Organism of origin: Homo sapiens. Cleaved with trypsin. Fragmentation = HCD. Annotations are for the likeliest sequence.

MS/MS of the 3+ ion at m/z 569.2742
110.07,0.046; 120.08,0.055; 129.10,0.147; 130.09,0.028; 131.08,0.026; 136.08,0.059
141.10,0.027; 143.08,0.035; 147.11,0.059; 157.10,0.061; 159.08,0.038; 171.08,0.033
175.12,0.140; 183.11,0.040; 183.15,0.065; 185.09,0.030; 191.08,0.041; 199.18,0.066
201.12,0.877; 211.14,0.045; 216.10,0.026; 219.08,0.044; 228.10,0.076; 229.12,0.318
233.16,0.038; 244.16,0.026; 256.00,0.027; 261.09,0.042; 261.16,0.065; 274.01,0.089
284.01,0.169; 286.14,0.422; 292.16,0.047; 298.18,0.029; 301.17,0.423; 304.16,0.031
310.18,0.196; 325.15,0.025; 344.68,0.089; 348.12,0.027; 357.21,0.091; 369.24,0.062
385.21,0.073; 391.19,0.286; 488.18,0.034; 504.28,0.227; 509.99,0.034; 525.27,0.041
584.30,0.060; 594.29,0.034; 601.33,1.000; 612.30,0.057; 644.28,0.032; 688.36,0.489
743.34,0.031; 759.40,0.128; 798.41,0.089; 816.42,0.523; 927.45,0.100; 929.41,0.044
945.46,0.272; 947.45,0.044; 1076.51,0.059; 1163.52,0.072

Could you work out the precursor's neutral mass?
Neutral mass: 1704.801 Da; formula: (m/z − 1.00728) × 3.

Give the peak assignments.
175.12 y1; 304.16 y2; 391.19 y3; 504.28 y4; 601.33 y5; 301.17 y5++; 688.36 y6; 344.68 y6++; 759.40 y7; 816.42 y8; 945.46 y9; 1076.51 y10; 229.12 b2; 286.14 b3; 385.21 b4; 584.30 y5-NH3; 292.16 y5-H2O++; 798.41 y8-H2O; 927.45 y9-H2O; 525.27 b6-H2O; 612.30 b7-H2O; 743.34 b8-H2O; 929.41 b10-H2O; 201.12 a2; 357.21 a4; 129.10 GV-CO internal; 131.08 GT-CO internal; 157.10 GV internal; 159.08 GT internal; 183.15 PL-CO internal; 185.09 SP internal; 191.08 SM-CO internal; 211.14 PL internal; 216.10 GAS internal; 219.08 SM internal; 261.09 ME internal; 298.18 SPL internal; 348.12 SME internal

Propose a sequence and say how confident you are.
DLGVGTSMEGASPLSER [secure, 99%]

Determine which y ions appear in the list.
y1, y2, y3, y4, y5, y6, y7, y8, y9 and y10.